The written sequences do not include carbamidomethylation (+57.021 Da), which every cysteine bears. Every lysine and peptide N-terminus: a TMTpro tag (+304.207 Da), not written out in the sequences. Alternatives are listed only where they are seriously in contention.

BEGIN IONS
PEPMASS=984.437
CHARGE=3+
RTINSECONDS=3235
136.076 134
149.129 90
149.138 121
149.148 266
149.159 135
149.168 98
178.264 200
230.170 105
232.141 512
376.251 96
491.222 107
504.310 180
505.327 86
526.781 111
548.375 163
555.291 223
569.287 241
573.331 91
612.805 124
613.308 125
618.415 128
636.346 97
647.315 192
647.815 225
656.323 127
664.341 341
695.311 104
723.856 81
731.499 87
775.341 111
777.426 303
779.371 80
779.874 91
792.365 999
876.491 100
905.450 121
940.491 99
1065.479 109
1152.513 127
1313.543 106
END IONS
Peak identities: y2 (232.141), y5 (491.222), y7 (695.311), y8 (792.365), y9 (905.450), y10 (1065.479), y11 (1152.513), b1 (376.251), b2 (504.310), b3 (664.341), b4 (777.426), b5 (940.491), y8-NH3 (775.341), b3-NH3 (647.315), a3 (636.346), imm(Y) (136.076)
Rank 1: AQCIYM(+15.99)GGSSYTCSCLPGFSGDGR
Confidence in the match: 90%
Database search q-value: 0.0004; Observed mass: 2950.289 Da; Order not fixed by the main ion series: M6-C13, G18-F19, S20-D22, G23-R24

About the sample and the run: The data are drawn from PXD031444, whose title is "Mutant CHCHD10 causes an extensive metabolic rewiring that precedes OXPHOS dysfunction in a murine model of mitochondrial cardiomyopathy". Source species: Mus musculus. Experimental condition: material: heart. Digestion of the proteins employed trypsin. The instrument in this experiment was Orbitrap Fusion Lumos; ions were fragmented by HCD.